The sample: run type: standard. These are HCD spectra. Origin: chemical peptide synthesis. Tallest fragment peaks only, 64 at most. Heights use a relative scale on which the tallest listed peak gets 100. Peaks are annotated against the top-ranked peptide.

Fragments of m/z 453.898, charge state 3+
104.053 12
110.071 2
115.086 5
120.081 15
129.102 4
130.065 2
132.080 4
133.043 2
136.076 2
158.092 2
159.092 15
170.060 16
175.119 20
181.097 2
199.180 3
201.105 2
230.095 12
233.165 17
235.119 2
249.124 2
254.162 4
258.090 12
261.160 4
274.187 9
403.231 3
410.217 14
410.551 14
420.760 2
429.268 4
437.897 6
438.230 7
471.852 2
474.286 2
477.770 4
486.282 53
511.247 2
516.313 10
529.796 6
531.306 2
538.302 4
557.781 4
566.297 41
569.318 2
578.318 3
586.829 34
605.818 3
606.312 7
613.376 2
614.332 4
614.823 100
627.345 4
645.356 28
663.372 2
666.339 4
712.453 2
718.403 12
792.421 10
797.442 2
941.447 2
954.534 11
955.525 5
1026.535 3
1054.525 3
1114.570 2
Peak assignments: 104.053 is immonium M, 120.081 is immonium F, 133.043 is immonium C(cam), 158.092 is y1-NH3, 159.092 is immonium W, 175.119 is y1, 201.105 is a2, 230.095 is internal-PC(cam)-CO, 254.162 is internal-PR, 258.090 is internal-PC(cam), 410.217 is y9^3+, 410.551 is y9^3+ 13C, 474.286 is y3, 477.770 is y7-NH3^2+, 486.282 is y7^2+, 511.247 is internal-PC(cam)PR, 557.781 is y8-NH3^2+, 566.297 is y8^2+, 606.312 is y9-NH3^2+, 614.823 is y9^2+, 718.403 is y5, 797.442 is internal-PRPFWL, 954.534 is y7-NH3, 1114.570 is y8-NH3
Likeliest peptide: MPC(cam)PRPFWLR (99%)
Modifications: carbamidomethylation on C3; Monoisotopic mass: 1358.6740 Da; Intensity explained: 61%; Backbone bonds with an ion: 6 of 9; Order not shown by the fragments: P4-R5, P6-F7, W8-L9